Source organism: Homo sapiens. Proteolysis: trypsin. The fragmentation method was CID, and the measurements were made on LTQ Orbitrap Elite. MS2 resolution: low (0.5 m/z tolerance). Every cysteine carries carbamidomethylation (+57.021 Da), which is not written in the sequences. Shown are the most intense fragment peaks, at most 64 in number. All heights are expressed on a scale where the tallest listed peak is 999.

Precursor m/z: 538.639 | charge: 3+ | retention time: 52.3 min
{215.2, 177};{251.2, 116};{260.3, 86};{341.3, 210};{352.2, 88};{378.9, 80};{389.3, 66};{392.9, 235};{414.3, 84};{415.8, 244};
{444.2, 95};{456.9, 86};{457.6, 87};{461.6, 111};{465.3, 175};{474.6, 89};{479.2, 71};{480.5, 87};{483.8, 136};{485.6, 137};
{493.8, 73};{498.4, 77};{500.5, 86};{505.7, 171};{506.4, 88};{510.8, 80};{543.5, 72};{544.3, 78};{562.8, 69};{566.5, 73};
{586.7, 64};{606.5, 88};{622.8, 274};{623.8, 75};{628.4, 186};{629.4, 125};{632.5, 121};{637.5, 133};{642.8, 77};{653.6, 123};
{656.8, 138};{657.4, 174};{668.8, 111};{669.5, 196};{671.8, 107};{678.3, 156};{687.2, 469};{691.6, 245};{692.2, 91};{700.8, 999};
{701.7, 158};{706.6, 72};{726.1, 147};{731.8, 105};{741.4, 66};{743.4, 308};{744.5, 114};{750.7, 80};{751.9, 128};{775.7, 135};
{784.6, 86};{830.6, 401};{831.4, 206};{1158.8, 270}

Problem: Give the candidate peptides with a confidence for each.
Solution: LKKPVAFSDYIHPV (very strong)

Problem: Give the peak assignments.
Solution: 215.2 y2, 352.2 y3, 392.9 b7(2+), 415.8 y7(2+), 465.3 y4, 480.5 y8-H2O(2+), 493.8 b9(2+), 566.5 b5, 628.4 y5, 637.5 b6, 687.2 y12(2+), 691.6 b12-H2O(2+), 700.8 b12(2+), 743.4 y6, 744.5 y6 13C, 784.6 b7, 830.6 y7

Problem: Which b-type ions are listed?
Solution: b5, b6, b7, b9 and b12.

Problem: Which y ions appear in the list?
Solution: y2, y3, y4, y5, y6, y7 and y12.

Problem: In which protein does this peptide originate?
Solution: Prothrombin (F2, P00734), residues 468 to 481.